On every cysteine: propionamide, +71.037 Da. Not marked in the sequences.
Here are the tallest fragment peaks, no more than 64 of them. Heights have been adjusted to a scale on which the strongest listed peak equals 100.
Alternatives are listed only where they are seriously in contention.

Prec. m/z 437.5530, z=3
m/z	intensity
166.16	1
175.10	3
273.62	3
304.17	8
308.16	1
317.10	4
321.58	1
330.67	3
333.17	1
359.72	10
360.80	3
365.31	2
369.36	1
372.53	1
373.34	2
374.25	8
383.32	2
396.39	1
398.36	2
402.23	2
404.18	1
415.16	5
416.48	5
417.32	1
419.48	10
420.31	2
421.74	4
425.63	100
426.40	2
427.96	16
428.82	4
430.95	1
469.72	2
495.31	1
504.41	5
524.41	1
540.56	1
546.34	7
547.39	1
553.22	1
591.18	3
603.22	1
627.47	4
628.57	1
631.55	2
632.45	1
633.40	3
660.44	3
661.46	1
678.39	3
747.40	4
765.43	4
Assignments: 304.17 y2; 374.25 b7-H2O 2+; 546.34 y4; 415.16 y3-H2O; 765.43 b7; 747.40 b7-H2O; 175.10 y1; 660.44 b6-H2O; 633.40 y5; 678.39 b6; 661.46 b6-H2O isotope; 547.39 y4 isotope
First choice: KMIMSSSLEER
Estimated confidence: 0.99
Molecular formula: C53H95N15O19S2
Monoisotopic mass: 1309.6370 Da
Precursor error: +0.1 ppm
Bonds covered: 4 of 10
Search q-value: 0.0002

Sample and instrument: Conditions of this sample: run type: fraction series; organism: Methanosaeta and Candidatus Velamenicoccus archaeovorus (enrichment culture); material: cells; medium: methanogenic medium with limonene as carbon source; extract: 10 000 S pellet (10kS cells); fraction: gel slice 04. Digestion of the proteins employed trypsin. Instrument: LTQ Orbitrap Velos, CID. Fragment masses are of low resolution, good to about 0.5 m/z.